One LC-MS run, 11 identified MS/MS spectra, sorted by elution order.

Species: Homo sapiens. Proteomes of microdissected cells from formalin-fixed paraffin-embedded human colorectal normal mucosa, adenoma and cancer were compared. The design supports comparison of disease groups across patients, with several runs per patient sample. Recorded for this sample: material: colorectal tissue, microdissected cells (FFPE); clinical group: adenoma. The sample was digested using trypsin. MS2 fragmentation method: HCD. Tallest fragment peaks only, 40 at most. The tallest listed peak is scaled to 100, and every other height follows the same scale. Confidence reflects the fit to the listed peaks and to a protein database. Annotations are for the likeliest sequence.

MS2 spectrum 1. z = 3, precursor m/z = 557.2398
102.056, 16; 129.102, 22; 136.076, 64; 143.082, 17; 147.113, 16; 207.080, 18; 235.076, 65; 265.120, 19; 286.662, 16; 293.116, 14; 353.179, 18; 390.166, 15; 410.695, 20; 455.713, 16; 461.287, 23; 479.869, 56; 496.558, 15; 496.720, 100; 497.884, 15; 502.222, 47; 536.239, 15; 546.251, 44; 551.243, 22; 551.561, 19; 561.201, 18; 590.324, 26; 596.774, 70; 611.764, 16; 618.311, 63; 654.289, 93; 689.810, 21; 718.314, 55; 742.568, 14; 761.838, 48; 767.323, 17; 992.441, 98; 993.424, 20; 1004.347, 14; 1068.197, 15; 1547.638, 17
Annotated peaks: imm(E) = 102.056; y1-H2O = 129.102; y1 = 147.113; a2 = 207.080; b2 = 235.076; y5-H2O^2+ = 286.662; y6^2+ = 353.179; y7^2+ = 410.695; y4 = 461.287; y9^2+ = 496.720; y10^2+ = 546.251; precursor-H2O^3+ = 551.243; precursor-NH3^3+ = 551.561; b6-H2O = 561.201; y5 = 590.324; y11^2+ = 596.774; y12^2+ = 654.289; y13^2+ = 689.810; y14^2+ = 718.314; y15^2+ = 761.838; y9 = 992.441
Assignment: M(ox)SGADTVGDDDEASRK (99%)
Molecular formula: C63H104N20O31S
Cleavages seen: 12 of 15

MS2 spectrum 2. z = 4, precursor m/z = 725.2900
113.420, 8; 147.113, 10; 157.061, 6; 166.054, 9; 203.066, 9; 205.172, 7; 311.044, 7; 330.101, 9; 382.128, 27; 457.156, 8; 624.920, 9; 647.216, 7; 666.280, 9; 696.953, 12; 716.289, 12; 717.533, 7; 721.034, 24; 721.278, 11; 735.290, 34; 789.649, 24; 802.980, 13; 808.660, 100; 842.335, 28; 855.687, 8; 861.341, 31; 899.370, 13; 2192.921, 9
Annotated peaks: y1 = 147.113; b2 = 203.066; y17^3+ = 624.920; y19^3+ = 696.953; precursor-NH3^4+ = 721.034; precursor-NH3^4+ 13C = 721.278; y20^3+ = 735.290; y21^3+ = 789.649; y22^3+ = 808.660; y23^3+ = 842.335; y24^3+ = 861.341; y25^3+ = 899.370
Assignment: SDNGTGYDTDSSQDSRDRGNSC(cam)DSSSK (90%)
Molecular formula: C107H168N38O55S
Cleavages seen: 9 of 26

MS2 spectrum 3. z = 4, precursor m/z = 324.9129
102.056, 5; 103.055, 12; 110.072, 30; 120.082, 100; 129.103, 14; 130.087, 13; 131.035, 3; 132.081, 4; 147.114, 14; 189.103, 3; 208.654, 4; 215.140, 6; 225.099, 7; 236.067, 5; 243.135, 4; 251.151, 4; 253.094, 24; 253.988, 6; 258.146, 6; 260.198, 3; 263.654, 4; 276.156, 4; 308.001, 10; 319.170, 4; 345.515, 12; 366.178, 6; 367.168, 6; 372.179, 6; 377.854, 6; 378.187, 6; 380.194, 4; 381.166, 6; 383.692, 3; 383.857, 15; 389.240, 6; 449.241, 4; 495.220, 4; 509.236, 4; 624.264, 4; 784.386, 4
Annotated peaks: imm(E) = 102.056; imm(H) = 110.072; imm(F) = 120.082; y1-H2O = 129.103; y1-NH3 = 130.087; y1 = 147.114; internal LE-CO = 215.140; internal DH-CO = 225.099; internal LE = 243.135; internal HL = 251.151; internal DH = 253.094; y2-H2O = 258.146; y4^2+ = 263.654; y2 = 276.156; y5-H2O^2+ = 319.170; y8^3+ = 345.515; internal DHL = 366.178; internal LEE = 372.179; internal HLE = 380.194; y6-H2O^2+ = 383.692; y9^3+ = 383.857; y3 = 389.240; y7^2+ = 449.241; internal DHLE = 495.220; internal HLEE = 509.236; y6 = 784.386
Assignment: FDHLEEHLEK (99%)
Molecular formula: C58H85N15O19
Cleavages seen: 8 of 9

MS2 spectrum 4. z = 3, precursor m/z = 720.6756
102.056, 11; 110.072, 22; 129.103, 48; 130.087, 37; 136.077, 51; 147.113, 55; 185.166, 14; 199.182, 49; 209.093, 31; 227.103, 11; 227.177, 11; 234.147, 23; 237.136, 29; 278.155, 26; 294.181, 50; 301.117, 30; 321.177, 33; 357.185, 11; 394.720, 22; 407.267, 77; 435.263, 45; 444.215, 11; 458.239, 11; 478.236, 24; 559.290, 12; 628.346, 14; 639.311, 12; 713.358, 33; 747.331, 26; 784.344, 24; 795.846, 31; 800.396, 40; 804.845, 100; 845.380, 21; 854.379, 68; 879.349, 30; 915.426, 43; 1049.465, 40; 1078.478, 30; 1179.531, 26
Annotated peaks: a1 = 102.056; imm(H) = 110.072; y1-H2O = 129.103; y1-NH3 = 130.087; imm(Y) = 136.077; y1 = 147.113; internal II-CO = 199.182; b2-H2O = 209.093; b2 = 227.103; internal II = 227.177; y2 = 234.147; internal N(deam)GQ = 301.117; y3 = 321.177; y7^2+ = 357.185; b4-H2O = 435.263; y4 = 458.239; y7 = 713.358; y14^2+ = 747.331; y15-H2O^2+ = 795.846; y8 = 800.396; y15^2+ = 804.845; y16-H2O^2+ = 845.380; y16^2+ = 854.379; y9 = 915.426; y10 = 1078.478; y11 = 1179.531
Assignment: EPIIVN(deam)GQETYDSPASHSSK (99%)
Molecular formula: C92H142N24O36
Cleavages seen: 13 of 19

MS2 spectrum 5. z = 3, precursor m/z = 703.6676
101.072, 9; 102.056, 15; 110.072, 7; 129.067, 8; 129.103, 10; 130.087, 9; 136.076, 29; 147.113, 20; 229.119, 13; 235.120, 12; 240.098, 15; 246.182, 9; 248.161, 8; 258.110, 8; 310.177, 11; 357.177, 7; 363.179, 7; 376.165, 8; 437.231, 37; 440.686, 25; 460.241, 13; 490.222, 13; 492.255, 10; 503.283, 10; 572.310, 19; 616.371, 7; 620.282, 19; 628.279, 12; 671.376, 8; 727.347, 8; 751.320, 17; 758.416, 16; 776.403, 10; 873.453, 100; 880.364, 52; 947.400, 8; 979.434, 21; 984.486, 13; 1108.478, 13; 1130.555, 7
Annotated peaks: imm(Q) = 101.072; imm(E) = 102.056; imm(H) = 110.072; y1-H2O = 129.103; y1-NH3 = 130.087; y1 = 147.113; internal EV = 229.119; b2 = 235.120; internal QE-H2O = 240.098; y2 = 246.182; internal QE = 258.110; internal VEQ = 357.177; b3 = 363.179; b6^2+ = 376.165; y7^2+ = 437.231; b7^2+ = 440.686; b8^2+ = 490.222; y8-H2O^2+ = 492.255; y4 = 503.283; y5 = 616.371; b5 = 620.282; internal PC(cam)IQE = 628.279; internal PC(cam)IQEV = 727.347; b6 = 751.320; y6 = 776.403; y7 = 873.453; b7 = 880.364; b8 = 979.434; y8-NH3 = 984.486; b9 = 1108.478; y9 = 1130.555
Assignment: PHQQEMEVEQPC(cam)IQEVK (99%)
Molecular formula: C88H141N25O31S2
Cleavages seen: 13 of 16

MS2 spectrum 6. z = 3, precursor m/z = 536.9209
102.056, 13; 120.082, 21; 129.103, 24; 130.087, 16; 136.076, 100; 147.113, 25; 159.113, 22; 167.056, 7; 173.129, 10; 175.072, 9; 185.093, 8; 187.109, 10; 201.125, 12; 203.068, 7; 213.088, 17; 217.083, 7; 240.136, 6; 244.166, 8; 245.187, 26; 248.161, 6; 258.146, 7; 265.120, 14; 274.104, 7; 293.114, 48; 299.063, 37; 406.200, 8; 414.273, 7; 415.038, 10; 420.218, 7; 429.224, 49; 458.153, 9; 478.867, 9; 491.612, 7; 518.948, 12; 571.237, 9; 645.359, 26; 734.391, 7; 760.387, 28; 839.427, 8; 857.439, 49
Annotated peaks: imm(E) = 102.056; y1-H2O = 129.103; y1-NH3 = 130.087; imm(Y) = 136.076; y1 = 147.113; internal SL-CO = 173.129; a2 = 175.072; internal PD-CO = 185.093; internal SL = 201.125; b2 = 203.068; internal PD = 213.088; internal SE = 217.083; internal GSL-H2O = 240.136; internal GSL = 258.146; internal SEG = 274.104; y4 = 414.273; y9-H2O^2+ = 420.218; y9^2+ = 429.224; b5-H2O = 458.153; b6-H2O = 571.237; y7 = 645.359; y8 = 760.387; y9-H2O = 839.427; y9 = 857.439
Assignment: DSEGSLYPDGSSGPLK (90%)
Molecular formula: C68H105N17O28
Cleavages seen: 6 of 15

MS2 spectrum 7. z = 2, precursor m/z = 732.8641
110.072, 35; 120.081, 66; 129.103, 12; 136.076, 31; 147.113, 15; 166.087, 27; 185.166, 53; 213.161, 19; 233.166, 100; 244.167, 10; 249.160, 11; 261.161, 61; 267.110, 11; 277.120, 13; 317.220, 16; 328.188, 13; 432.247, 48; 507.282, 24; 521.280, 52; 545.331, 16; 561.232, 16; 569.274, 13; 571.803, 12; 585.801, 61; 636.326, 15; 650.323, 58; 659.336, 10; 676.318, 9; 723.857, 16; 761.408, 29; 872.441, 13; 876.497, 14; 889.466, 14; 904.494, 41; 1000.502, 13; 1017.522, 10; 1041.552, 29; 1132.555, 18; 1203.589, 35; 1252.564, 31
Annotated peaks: imm(F) = 120.081; y1-H2O = 129.103; y1 = 147.113; a2 = 233.166; b2 = 261.161; y3 = 317.220; y4 = 432.247; y5 = 545.331; y12-NH3^2+ = 650.323; precursor-NH3^2+ = 723.857; y7 = 761.408; y8-NH3 = 872.441; y8 = 889.466; y9-NH3 = 1000.502; y9 = 1017.522; y10 = 1132.555; y11 = 1203.589
Assignment: FLADQQSEIDGLK with an M+1 precursor (90%)
Molecular formula: C64H102N16O23
Cleavages seen: 9 of 12
Likely interfering peptide: LVDYARSVHEEF, charge 2, m/z 732.86; its peaks: y1 = 166.087; b2 = 213.161; b3 = 328.188; y4 = 561.232; b8 = 904.494; b9 = 1041.552; y10 = 1252.564

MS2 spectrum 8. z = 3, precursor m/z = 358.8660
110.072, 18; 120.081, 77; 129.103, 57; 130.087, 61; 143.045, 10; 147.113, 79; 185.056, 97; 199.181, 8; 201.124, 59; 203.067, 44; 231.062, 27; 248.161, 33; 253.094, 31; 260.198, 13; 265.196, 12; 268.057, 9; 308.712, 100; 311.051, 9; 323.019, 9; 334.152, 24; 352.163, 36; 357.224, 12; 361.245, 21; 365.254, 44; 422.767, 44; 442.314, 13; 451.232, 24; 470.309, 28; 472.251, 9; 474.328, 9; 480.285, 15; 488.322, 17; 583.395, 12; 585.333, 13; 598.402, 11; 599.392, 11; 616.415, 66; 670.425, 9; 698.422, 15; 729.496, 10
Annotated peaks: y1-H2O = 129.103; y1-NH3 = 130.087; y1 = 147.113; internal IS = 201.124; a2 = 203.067; b2 = 231.062; y2 = 260.198; y4^2+ = 265.196; y5^2+ = 308.712; internal ISR = 357.224; y6^2+ = 365.254; y7^2+ = 422.767; internal ISRL = 470.309; internal DISR = 472.251; y8^2+ = 480.285; y5-H2O = 598.402; y5-NH3 = 599.392; y5 = 616.415; y6 = 729.496
Assignment: DDDISRLLK (99%)
Molecular formula: C45H79N13O17
Cleavages seen: 7 of 8

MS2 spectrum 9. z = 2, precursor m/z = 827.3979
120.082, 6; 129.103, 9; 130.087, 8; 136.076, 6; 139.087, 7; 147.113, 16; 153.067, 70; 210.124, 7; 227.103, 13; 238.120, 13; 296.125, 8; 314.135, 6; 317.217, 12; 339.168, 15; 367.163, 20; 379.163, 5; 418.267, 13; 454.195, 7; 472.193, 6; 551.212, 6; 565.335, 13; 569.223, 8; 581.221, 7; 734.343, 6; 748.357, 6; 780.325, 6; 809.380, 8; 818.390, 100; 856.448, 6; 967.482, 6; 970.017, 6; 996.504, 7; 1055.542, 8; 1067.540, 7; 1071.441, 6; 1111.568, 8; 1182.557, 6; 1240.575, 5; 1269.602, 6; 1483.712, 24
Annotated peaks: imm(F) = 120.082; y1-H2O = 129.103; y1-NH3 = 130.087; imm(Y) = 136.076; y1 = 147.113; b2-H2O = 153.067; internal PE = 227.103; internal PES-H2O = 296.125; internal PES = 314.135; y3 = 317.217; b4-H2O = 379.163; y4 = 418.267; y5 = 565.335; b6-H2O = 581.221; b8-H2O = 780.325; precursor-H2O^2+ = 818.390; y7 = 856.448; y8-NH3 = 967.482; y9 = 1055.542; b10-H2O = 1071.441; y11-NH3 = 1240.575; y13 = 1483.712
Assignment: (ac)-AGPESDAQYQFTGIK (99%)
Molecular formula: C73H108N18O26
Cleavages seen: 7 of 14

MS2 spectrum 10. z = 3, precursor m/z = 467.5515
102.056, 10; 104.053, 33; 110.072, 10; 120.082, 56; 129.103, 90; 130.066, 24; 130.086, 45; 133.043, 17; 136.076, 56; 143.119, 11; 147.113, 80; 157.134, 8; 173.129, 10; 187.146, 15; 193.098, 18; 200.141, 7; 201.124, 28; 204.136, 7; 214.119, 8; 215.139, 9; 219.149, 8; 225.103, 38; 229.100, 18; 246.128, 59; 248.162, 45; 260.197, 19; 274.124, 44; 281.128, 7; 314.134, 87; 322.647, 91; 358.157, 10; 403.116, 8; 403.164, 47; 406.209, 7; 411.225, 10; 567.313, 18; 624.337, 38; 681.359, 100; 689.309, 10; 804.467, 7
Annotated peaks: imm(E) = 102.056; imm(M) = 104.053; y1-H2O = 129.103; y1-NH3 = 130.086; a1 = 133.043; imm(Y) = 136.076; y1 = 147.113; internal GGV = 214.119; a2 = 246.128; y2 = 248.162; b2 = 274.124; b3 = 403.164; y3 = 411.225; y5 = 567.313; y6 = 624.337; y7 = 681.359
Assignment: C(cam)IEWMGGVGYTK (99%)
Molecular formula: C62H93N15O18S2
Cleavages seen: 8 of 11

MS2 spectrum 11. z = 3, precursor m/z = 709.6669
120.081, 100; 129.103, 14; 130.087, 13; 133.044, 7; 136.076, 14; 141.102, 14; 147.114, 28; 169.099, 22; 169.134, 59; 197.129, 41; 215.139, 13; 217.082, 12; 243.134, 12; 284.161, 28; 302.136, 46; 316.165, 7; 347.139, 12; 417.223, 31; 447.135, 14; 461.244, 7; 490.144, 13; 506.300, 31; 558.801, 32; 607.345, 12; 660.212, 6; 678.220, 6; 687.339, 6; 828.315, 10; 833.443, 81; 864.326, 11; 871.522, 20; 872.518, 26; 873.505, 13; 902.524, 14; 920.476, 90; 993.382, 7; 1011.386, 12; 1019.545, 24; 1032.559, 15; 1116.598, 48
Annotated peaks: imm(F) = 120.081; y1-H2O = 129.103; y1-NH3 = 130.087; imm(C(cam)) = 133.044; imm(Y) = 136.076; internal PA-CO = 141.102; y1 = 147.114; internal PA = 169.099; internal PV-CO = 169.134; internal PV = 197.129; b2 = 217.082; internal PVS = 284.161; internal PAF = 316.165; y7^2+ = 417.223; internal TPYV = 461.244; b4-H2O = 490.144; y4 = 506.300; y10^2+ = 558.801; y5 = 607.345; b6-H2O = 678.220; internal PETPYV = 687.339; y7 = 833.443; b8 = 864.326; y8 = 920.476; b9-H2O = 993.382; b9 = 1011.386; y9 = 1019.545; y10 = 1116.598
Assignment: ESMC(cam)STPAFPVSPETPYVK (99%)
Molecular formula: C94H143N21O31S2
Cleavages seen: 9 of 18